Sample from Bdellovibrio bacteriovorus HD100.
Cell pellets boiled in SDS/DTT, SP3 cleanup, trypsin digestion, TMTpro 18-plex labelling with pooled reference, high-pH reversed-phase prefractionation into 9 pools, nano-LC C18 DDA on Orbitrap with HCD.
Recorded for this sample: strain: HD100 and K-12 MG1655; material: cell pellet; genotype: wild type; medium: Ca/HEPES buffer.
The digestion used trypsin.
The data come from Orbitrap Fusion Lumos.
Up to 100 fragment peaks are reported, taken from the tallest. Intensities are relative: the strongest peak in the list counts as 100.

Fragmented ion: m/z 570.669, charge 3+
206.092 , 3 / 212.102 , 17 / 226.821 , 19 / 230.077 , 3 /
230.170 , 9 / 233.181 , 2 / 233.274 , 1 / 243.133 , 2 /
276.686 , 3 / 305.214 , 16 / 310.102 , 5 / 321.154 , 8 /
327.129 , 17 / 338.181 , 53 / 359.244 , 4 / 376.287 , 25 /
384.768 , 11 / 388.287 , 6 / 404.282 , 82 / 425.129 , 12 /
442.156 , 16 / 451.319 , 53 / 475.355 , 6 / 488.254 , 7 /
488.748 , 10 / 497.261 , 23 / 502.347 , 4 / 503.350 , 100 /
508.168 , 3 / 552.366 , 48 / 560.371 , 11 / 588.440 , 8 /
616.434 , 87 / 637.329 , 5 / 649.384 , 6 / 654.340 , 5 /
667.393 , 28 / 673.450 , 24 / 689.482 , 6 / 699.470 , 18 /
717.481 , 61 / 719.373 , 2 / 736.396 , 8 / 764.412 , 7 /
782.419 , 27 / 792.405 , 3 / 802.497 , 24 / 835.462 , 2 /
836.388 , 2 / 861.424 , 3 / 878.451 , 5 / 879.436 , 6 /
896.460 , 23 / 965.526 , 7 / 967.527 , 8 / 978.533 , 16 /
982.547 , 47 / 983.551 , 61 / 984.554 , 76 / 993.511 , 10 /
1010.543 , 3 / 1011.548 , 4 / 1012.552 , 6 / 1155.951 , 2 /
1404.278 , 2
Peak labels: 451.319 (y1+); 552.366 (y2+); 276.686 (y2++); 667.393 (y3+); 782.419 (y4+); 896.460 (y5+); 993.511 (y6+); 497.261 (y6++); 404.282 (b1+); 503.350 (b2+); 616.434 (b3+); 717.481 (b4+); 649.384 (y3-H2O+); 764.412 (y4-H2O+); 878.451 (y5-H2O+); 879.436 (y5-NH3+); 488.254 (y6-H2O++); 488.748 (y6-NH3++); 699.470 (b4-H2O+); 376.287 (a1+); 475.355 (a2+); 588.440 (a3+); 689.482 (a4+); 212.102 (internal PN); 230.077 (internal ND); 327.129 (internal PND); 442.156 (internal PNDD); 305.214 (intact tag)
Peptide call: [TMTpro]-VVLTPNDDTK[TMTpro] (prob. 0.99)
Modifications: a TMTpro tag on the N-terminus and a TMTpro tag on K10
Chemical formula: C63[13C]14H130N14[15N]4O24
Monoisotopic mass: 1708.9856 Da
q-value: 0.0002
Protein's organism: Bdellovibrio bacteriovorus
Precursor neutral mass: 1708.985 Da
Another precursor seems to contribute: [TMTpro]-VVGLEYR, charge 2, m/z 570.34; its peaks: 338.181 (y2+); 560.371 (b3+); 637.329 (y5+); 673.450 (b4+); 736.396 (y6+); 802.497 (b5+)